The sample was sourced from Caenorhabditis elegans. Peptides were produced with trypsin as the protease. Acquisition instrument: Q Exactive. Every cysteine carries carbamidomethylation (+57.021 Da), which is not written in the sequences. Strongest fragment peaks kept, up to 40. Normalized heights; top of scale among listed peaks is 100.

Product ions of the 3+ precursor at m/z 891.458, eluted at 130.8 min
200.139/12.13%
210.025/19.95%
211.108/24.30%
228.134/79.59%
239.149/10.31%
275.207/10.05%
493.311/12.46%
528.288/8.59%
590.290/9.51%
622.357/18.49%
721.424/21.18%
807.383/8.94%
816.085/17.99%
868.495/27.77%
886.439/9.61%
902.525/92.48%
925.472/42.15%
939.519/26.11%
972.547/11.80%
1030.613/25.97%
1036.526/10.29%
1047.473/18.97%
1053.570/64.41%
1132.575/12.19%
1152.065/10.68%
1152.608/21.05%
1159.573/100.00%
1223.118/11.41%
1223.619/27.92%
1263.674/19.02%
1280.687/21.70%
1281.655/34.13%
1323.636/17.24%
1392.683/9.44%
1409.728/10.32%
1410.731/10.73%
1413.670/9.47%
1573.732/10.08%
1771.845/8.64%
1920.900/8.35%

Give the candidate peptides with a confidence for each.
1. VQKPISTFACMENINAFVEFAKK - almost certain

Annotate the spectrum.
m/z 275.207: y_2
m/z 493.311: y_4
m/z 622.357: y_5
m/z 721.424: y_6
m/z 868.495: y_7
m/z 939.519: y_8
m/z 1053.570: y_9
m/z 1280.687: y_11
m/z 1409.728: y_12
m/z 1771.845: y_15
m/z 886.439: y_15 2+
m/z 1223.118: y_21 2+
m/z 228.134: b_2
m/z 972.547: b_9
m/z 1132.575: b_10
m/z 1392.683: b_12
m/z 1036.526: y_9-NH3
m/z 1263.674: y_11-NH3
m/z 211.108: b_2-NH3
m/z 200.139: a_2
m/z 1223.619: y_21 2+ M+1
m/z 1410.731: y_12 M+1